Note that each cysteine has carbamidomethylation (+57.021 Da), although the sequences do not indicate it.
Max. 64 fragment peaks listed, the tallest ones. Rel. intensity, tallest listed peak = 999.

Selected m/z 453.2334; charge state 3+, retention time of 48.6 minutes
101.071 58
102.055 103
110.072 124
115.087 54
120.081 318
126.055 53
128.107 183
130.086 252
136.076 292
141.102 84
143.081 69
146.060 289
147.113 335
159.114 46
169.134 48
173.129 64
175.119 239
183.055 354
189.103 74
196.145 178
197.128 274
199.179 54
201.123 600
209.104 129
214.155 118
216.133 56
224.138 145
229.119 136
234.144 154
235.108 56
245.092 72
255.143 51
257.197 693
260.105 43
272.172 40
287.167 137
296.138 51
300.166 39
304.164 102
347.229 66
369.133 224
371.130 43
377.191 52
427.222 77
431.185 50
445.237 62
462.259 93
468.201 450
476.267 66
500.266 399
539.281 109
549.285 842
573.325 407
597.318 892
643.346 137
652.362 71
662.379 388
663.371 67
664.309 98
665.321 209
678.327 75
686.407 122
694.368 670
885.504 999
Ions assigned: 175.119 (y1+ +R), 272.172 (y2+ +P), 500.266 (y4+ +PM), 597.318 (y5+ +P), 694.368 (y6+ +P), 209.104 (b2+ +AH), 369.133 (b3+ +C), 468.201 (b4+ +V), 255.143 (y2-NH3+), 110.072 (imm(H))
Top candidate: AHCVPVPPPMPR
Estimated probability: 0.99
Formula: C60H96N18O14S2
Precursor error: -0.8 ppm
Matched intensity: 25%
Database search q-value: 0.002
Protein: GH20441p (Dmel\CG4691, Q9V3K5)
Organism: Drosophila melanogaster
Precursor neutral mass: 1356.678 Da

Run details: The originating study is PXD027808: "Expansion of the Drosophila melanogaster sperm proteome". Source organism: Drosophila melanogaster. Experimental condition: strain: w1118; material: sperm from seminal vesicles; time: 7 days old; medium: cornmeal medium. For digestion, trypsin was used. The instrument was Q Exactive.